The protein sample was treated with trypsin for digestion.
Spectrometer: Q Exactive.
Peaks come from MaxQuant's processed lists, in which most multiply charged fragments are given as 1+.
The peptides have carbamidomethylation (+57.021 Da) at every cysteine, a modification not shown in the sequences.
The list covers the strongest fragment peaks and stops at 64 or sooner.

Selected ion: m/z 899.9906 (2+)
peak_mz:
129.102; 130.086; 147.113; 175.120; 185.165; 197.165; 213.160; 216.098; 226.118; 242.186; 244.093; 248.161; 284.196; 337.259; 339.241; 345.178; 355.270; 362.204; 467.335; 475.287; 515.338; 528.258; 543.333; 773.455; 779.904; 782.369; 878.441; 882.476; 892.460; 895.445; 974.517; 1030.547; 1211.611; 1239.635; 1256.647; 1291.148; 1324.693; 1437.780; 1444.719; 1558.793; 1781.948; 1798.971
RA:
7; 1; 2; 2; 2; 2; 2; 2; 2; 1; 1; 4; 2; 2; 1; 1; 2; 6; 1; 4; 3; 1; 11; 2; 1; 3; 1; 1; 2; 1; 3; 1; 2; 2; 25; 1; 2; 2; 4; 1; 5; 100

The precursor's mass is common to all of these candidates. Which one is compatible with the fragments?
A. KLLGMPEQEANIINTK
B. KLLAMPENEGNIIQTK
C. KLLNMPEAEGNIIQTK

A, namely KLLGMPEQEANIINTK.

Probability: 0.99
Labelled peaks: 129.102 y1-18, 130.086 y1-17, 147.113 y1, 242.186 b2, 248.161 y2, 284.196 LLG internal, 337.259 b3-18, 345.178 y3-17, 355.270 b3, 362.204 y3, 475.287 y4, 515.338 a5, 543.333 b5, 773.455 y7, 1030.547 y9, 1211.611 b11, 1256.647 y11, 1324.693 b12, 1437.780 b13, 1444.719 y13, 1798.971 precursor